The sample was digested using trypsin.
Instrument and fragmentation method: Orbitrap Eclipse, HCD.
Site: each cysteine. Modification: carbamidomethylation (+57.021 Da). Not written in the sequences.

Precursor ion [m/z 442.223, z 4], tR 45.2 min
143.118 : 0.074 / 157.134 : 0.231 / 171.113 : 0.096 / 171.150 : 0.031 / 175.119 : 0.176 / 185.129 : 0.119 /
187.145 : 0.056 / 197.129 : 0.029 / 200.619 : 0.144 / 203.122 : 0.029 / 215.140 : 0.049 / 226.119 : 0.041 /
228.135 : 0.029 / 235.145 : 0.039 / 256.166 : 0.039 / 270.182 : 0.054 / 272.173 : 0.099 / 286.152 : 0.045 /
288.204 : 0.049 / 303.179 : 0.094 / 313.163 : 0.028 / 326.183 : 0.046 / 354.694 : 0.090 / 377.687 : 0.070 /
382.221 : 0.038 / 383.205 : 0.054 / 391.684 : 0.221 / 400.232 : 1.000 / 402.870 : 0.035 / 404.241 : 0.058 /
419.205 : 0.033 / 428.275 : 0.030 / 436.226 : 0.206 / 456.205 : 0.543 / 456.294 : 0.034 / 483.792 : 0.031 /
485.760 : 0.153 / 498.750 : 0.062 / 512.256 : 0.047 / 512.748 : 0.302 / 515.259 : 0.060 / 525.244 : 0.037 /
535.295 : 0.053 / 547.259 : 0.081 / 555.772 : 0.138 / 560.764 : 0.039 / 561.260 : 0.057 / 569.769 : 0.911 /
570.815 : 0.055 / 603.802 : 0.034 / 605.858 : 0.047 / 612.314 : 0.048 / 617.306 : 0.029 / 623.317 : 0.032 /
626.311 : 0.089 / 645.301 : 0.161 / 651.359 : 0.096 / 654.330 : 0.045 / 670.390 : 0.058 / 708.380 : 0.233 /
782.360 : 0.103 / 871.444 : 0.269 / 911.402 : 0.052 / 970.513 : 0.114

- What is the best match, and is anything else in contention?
  DRFPEHELNIDPQR
Certainty: 0.99

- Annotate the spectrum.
  175.119 = y1; 200.619 = y3++; 226.119 = int. PQ; 228.135 = int. LN; 286.152 = y2-NH3; 303.179 = y2; 382.221 = y3-H2O; 383.205 = y3-NH3; 391.684 = b6++; 400.232 = y3; 419.205 = b3; 456.205 = b7++; 512.748 = b8++; 515.259 = y4; 560.764 = b9-H2O++; 561.260 = b9-NH3++; 569.769 = b9++; 617.306 = b10-H2O++; 626.311 = b10++; 645.301 = b5; 782.360 = b6; 911.402 = b7

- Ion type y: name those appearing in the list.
  y1, y2, y3 and y4.

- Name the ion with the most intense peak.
  The peak at m/z 400.232 comes from y3, that is, the last 3 residues (PQR), charge 1+.